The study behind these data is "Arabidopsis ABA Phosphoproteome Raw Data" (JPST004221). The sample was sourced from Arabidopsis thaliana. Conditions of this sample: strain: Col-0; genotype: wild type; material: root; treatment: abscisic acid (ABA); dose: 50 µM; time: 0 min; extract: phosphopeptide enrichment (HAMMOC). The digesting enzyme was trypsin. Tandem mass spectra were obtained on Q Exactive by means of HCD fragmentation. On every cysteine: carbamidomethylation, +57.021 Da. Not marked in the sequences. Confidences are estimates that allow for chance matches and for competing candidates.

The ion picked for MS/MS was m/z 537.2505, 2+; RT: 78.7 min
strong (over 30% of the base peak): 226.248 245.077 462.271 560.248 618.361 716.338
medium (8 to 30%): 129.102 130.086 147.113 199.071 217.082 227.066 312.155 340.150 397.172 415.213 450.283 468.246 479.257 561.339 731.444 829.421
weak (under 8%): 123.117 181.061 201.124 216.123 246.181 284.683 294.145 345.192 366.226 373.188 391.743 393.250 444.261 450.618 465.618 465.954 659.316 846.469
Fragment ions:
147.113  y1
246.181  y2
393.250  y3
560.248  y4
659.316  y5
716.338  y6
829.421  y7
415.213  y7^2
245.077  b2
129.102  y1-H2O
130.086  y1-NH3
462.271  y4-H3PO4
561.339  y5-H3PO4
618.361  y6-H3PO4
731.444  y7-H3PO4
366.226  y7-H3PO4^2
846.469  y8-H3PO4
227.066  b2-H2O
340.150  b3-H2O
397.172  b4-H2O
217.082  a2
Proposed peptide: EDLGVS[+79.9663]FVK (0.99)
Modifications: phosphorylation on S6 | Calculated mass: 1072.4842 Da | Precursor error: +2.1 ppm | Explained intensity: 75% | Cleavages seen: 7 of 8 | Residues the ladder does not order: E1-D2